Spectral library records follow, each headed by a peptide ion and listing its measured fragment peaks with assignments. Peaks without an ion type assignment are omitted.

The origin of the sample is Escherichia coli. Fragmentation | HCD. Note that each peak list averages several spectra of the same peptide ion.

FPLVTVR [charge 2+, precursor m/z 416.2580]
-----
    587.39[10.9] "y5"
    474.30[29.5] "y4"
    358.21[15.8] "b3"
    274.19[4.7] "y2"
    257.16[16.1] "y2-NH3"
    245.13[43.4] "b2"
    217.13[100.0] "a2"
    213.16[3.0] "internal LV"
    175.12[45.8] "y1"
    158.09[14.9] "y1-NH3"
    120.08[12.9] "immonium F"
-----
Probability: 98%